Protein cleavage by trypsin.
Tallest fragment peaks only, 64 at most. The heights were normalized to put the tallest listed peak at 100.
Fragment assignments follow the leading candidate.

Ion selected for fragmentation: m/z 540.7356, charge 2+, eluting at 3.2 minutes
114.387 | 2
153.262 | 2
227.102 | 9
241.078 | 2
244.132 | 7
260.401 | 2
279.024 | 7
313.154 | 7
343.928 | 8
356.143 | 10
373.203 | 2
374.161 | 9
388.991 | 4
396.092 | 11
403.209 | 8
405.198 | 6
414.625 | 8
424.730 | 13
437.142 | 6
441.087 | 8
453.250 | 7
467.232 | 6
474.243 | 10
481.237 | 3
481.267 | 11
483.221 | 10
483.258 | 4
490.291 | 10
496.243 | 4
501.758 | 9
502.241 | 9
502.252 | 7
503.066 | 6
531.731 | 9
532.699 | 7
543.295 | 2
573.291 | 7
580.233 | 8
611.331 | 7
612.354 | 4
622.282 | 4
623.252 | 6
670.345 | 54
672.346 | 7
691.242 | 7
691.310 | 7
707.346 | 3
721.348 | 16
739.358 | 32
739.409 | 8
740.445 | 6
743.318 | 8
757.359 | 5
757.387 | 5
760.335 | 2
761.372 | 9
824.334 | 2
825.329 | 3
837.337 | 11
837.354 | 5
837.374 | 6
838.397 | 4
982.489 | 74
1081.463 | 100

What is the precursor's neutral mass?
With 1.00728 as the proton mass, (m/z − 1.00728) × 2 = 1079.457 Da.

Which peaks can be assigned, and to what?
405.198 y3 +EEK | 502.252 y4 +P | 573.291 y5 +A | 670.345 y6 +P | 837.337 y7 +S(+79.97) | 483.221 y8(2+) +K | 244.132 b2 +DK | 739.358 y7-H3PO4 | 227.102 b2-NH3 | 313.154 b3-H3PO4 | 481.237 b5-H3PO4 | 707.346 b7-H3PO4 | 531.731 precursor-H2O(2+)

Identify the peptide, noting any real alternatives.
DKS(+79.97)PAPEEK, almost certain

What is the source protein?
Serine/threonine-protein kinase MRCK gamma (CDC42BPG, Q6DT37), residues 1460 to 1468.

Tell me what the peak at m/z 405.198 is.
The ion at m/z 405.198 is y3, corresponding to the last 3 residues (EEK), charge 1+.

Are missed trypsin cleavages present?
1 altogether: after K2.

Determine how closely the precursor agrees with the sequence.
Referenced to the computed m/z of 540.7341, the error is +2.8 ppm.